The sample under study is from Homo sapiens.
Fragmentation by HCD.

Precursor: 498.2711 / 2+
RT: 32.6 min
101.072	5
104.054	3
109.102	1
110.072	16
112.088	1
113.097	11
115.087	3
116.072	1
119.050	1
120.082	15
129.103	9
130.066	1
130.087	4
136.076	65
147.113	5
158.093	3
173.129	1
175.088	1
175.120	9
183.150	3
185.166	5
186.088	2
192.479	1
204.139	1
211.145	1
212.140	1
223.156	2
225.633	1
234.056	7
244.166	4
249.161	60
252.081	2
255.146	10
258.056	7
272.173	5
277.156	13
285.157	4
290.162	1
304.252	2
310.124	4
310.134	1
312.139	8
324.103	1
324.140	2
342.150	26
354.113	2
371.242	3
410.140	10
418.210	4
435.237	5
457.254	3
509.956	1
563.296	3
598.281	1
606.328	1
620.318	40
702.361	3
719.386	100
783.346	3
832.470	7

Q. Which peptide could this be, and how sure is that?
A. YIVGQYPR (0.99)

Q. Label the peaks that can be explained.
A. 101.072 imm Q, 112.088 imm R-NH3, 136.076 imm Y, 158.093 y1-NH3, 175.120 y1, 186.088 int(GQ), 249.161 a2, 255.146 y2-NH3, 272.173 y2, 277.156 b2, 285.157 int(VGQ), 418.210 y3-NH3, 435.237 y3, 563.296 y4, 620.318 y5, 702.361 y6-NH3, 719.386 y6, 832.470 y7

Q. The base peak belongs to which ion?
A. The signal at m/z 719.386 is annotated y6: the last 6 residues (VGQYPR), charge 1+.

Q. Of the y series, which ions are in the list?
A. y1, y2, y3, y4, y5, y6 and y7.

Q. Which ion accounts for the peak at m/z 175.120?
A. The peak at m/z 175.120 comes from y1, that is, the last residue (R), charge 1+.

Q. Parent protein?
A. Exportin-1 (XPO1, O14980), residues 546 to 553.